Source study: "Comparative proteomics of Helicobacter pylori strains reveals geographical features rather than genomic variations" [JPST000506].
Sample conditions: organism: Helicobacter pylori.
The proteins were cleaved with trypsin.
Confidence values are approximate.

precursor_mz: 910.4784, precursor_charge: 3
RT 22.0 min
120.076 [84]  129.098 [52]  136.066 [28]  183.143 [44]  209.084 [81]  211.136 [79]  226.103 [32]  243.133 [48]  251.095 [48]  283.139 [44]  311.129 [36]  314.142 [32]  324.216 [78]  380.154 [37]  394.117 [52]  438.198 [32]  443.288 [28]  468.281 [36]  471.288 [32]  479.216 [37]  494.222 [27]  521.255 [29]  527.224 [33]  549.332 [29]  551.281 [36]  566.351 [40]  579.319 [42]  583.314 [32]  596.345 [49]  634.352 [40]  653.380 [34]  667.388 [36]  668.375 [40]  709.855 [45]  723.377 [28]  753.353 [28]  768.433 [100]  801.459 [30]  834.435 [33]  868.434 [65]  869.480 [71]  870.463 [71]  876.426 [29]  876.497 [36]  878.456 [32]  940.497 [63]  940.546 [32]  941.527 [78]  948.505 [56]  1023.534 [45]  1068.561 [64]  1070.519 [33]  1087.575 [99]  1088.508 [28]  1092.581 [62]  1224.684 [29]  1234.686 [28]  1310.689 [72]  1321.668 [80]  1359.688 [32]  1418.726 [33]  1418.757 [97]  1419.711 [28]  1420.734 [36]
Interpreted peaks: y5 (596.345), y6 (667.388), y7 (768.433), y8 (869.480), y10 (1087.575), y12 (1321.668), y13 (1418.757), b7 (876.497), b11 (1310.689), y5-NH3 (579.319), b5-NH3 (549.332), b9-H2O (1092.581), internal PLIFY (634.352)
Possible sequences: {"NKPLIFYFSISPSFFATTAQHLAK at M+1": "fairly confident, 85%"}
Modifications: none; Chemical formula: C132H194N30O33; Calculated mass: 2727.4425 Da; Matched intensity: 27%; Bonds covered: 8 of 23; Stretches of unproven order: N1-Y7, F8-S11, S13-F14, F15-A16, Q20-K24